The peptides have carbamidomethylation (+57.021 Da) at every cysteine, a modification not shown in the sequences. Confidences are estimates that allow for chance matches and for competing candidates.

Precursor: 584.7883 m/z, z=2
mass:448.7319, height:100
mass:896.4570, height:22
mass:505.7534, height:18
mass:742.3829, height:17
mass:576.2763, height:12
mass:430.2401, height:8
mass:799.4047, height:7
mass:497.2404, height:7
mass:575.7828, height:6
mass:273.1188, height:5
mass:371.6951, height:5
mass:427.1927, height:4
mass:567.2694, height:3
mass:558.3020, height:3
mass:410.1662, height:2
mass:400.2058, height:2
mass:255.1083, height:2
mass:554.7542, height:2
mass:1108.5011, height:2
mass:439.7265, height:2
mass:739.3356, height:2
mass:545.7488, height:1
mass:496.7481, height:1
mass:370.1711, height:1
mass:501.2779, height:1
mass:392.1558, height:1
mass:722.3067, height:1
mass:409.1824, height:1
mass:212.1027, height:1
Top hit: ASNPGPSGAPGTR
Confidence in the match: very high
Also possible: none
Mods: none
Formula: C47H77N17O18
Precursor mass error: -1.0 ppm
Cleavages seen: 7 of 12
Annotated peaks:
* 430.24 = y4
* 501.28 = y5
* 558.30 = y6
* 742.38 = y8
* 371.70 = y8^2+
* 799.40 = y9
* 400.21 = y9^2+
* 896.46 = y10
* 448.73 = y10^2+
* 505.75 = y11^2+
* 273.12 = b3
* 370.17 = b4
* 427.19 = b5
* 739.34 = b9
* 439.73 = y10-H2O^2+
* 496.75 = y11-H2O^2+
* 497.24 = y11-NH3^2+
* 255.11 = b3-H2O
* 409.18 = b5-H2O
* 410.17 = b5-NH3
* 722.31 = b9-NH3
* 575.78 = precursor-H2O^2+
* 576.28 = precursor-NH3^2+
* 212.10 = internal NP

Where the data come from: Conditions of this sample: run type: standard. Method used for fragmentation: HCD. The peptides are synthetic standards.